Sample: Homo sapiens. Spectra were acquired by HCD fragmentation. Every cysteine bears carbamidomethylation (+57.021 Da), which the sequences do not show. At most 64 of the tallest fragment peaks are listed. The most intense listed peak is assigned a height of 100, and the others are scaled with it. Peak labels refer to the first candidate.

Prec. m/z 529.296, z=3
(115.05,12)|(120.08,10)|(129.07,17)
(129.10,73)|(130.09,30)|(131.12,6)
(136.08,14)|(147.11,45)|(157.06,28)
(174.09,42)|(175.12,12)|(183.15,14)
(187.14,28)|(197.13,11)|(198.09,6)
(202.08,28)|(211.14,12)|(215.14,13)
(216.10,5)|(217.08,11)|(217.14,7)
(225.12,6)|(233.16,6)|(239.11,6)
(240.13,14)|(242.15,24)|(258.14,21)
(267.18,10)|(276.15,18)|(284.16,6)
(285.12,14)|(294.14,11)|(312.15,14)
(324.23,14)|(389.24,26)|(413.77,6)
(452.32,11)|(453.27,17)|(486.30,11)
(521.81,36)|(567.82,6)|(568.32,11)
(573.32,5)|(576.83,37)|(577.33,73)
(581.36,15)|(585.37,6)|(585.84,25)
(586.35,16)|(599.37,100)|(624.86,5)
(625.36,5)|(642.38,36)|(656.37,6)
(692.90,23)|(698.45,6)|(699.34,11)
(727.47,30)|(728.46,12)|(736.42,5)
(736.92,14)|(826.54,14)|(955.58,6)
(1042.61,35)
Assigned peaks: y1 +K at 147.11, y2 +E at 276.15, y3 +L at 389.24, y5 +PI at 599.37, y6 +K at 727.47, y7 +V at 826.54, y7 2+ at 413.77, y8 +E at 955.58, y9 +S at 1042.61, y9 2+ at 521.81, y10 2+ +Q at 585.84, y11 2+ +L at 642.38, y12 2+ +T at 692.90, y13 2+ +S at 736.42, b2 +NS at 202.08, y1-H2O at 129.10, y1-NH3 at 130.09, y2-H2O at 258.14, y5-H2O at 581.36, y10-H2O 2+ at 576.83, y10-NH3 2+ at 577.33, b3-H2O at 285.12, a2 at 174.09, PI-CO internal at 183.15, TL-CO internal at 187.14, TL-H2O internal at 197.13, QS-H2O internal at 198.09, PI internal at 211.14, TL internal at 215.14, QS internal at 216.10, SE internal at 217.08, LQ internal at 242.15, PIL internal at 324.23, KPIL internal at 452.32, PILE internal at 453.27
First choice: NSTLQSEVKPILEK
Estimated probability: 99%
Other contenders: none in contention
Calculated mass: 1584.8723 Da | Share of listed intensity explained: 76% | Bond coverage: 12 of 13 | Protein: Serine/threonine-protein phosphatase 2A 65 kDa regulatory subunit A alpha isoform (PPP2R1A, P30153) | Position in protein: 553-566 | Neutral mass: 1584.866 Da | Residues whose order the peaks leave open: P10-I11